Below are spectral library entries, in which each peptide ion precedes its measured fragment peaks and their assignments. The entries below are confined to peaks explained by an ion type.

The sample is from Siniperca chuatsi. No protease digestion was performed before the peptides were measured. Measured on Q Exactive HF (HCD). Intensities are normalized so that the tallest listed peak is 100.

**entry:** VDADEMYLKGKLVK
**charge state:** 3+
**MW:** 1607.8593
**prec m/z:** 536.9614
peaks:
102.055 <10> imm. E
104.053 <16> imm. M
129.102 <100> y1-H2O
130.086 <25> y1-NH3
136.076 <19> imm. Y
147.113 <50> y1
187.108 <62> a2
215.103 <65> b2
246.181 <26> y2
302.098 <29> internal-DAD
314.219 <8> internal-KGK
316.114 <28> internal-ADE
359.265 <12> y3
376.117 <13> internal-DEM
398.276 <11> internal-GKLV
427.304 <9> internal-LKGK
431.141 <24> internal-DADE
474.817 <7> y8(2+)
544.382 <30> y5
595.852 <9> y10-H2O(2+)
604.858 <17> y10(2+)
662.371 <18> y11(2+)
672.477 <28> y6
697.889 <33> y12(2+)
746.897 <8> y13-NH3(2+)
755.402 <47> y13(2+)
785.562 <27> y7
948.625 <29> y8
1079.667 <12> y9
Estimated confidence: almost certain, 99%

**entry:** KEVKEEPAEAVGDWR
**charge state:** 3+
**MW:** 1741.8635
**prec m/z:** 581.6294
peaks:
102.055 <19> imm. E
129.102 <95> internal-VG-CO
141.102 <9> internal-PA-CO
157.097 <8> internal-VG
169.097 <14> internal-PA
175.119 <7> y1
201.087 <7> internal-AE
227.102 <9> internal-EP
228.171 <6> internal-VK
240.134 <12> b2-H2O
258.145 <6> b2
298.140 <10> internal-EPA
339.204 <5> b3-H2O
344.172 <6> y2-NH3
357.214 <12> b3
361.198 <100> y2
369.175 <8> internal-PAEA
456.245 <7> b8(2+)
468.244 <4> internal-PAEAV
520.767 <7> b9(2+)
533.246 <35> y4
556.284 <9> b10(2+)
632.315 <23> y5
703.354 <28> y6
743.393 <9> b6
832.395 <19> y7
903.426 <9> y8
911.481 <5> b8
1000.487 <8> y9
1111.562 <5> b10
Estimated confidence: almost certain, 99%

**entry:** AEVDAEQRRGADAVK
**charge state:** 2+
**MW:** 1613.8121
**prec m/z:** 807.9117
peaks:
129.102 <9> y1-H2O
130.086 <2> y1-NH3
147.113 <5> y1
173.093 <2> a2
201.087 <5> b2
317.219 <2> y3
500.787 <11> y9(2+)
503.278 <2> y5
560.305 <3> y6
592.311 <4> y11-NH3(2+)
600.825 <46> y11(2+)
641.295 <2> b12-NH3(2+)
649.808 <100> b12(2+)
685.324 <3> b13(2+)
707.874 <15> y13(2+)
734.868 <8> b14(2+)
798.910 <26> p-H2O(2+)
799.404 <45> p-NH3(2+)
Estimated confidence: almost certain, 99%

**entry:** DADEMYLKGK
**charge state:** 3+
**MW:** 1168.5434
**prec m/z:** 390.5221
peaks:
102.055 <8> imm. E
104.053 <16> imm. M
129.102 <90> y1-H2O
130.087 <6> y1-NH3
136.076 <25> imm. Y
147.113 <9> y1
159.076 <100> a2
169.061 <4> b2-H2O
186.124 <5> y2-H2O
187.071 <27> b2
187.109 <5> y2-NH3
204.135 <28> y2
302.100 <4> b3
304.692 <5> y5(2+)
314.218 <8> y3-H2O
332.229 <28> y3
370.215 <5> y6(2+)
376.118 <8> internal-DEM
425.728 <17> y7-H2O(2+)
445.313 <21> y4
492.247 <5> y8(2+)
608.378 <28> y5
739.417 <19> y6
Estimated confidence: almost certain, 99%

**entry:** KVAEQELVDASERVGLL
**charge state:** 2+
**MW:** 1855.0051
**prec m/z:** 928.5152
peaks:
211.144 <100> b2-NH3
228.170 <22> b2
299.208 <18> b3
773.447 <22> y7
798.432 <27> b7
844.491 <58> y8
862.965 <19> b16(2+)
863.468 <27> b16(2+)+i
897.508 <23> b8
919.508 <72> p-H2O(2+)
959.516 <76> y9
1012.525 <22> b9
1058.583 <65> y10
1171.666 <50> y11
1300.711 <49> y12
1428.769 <22> y13
1557.819 <21> y14
1628.847 <34> y15
Estimated confidence: almost certain, 99%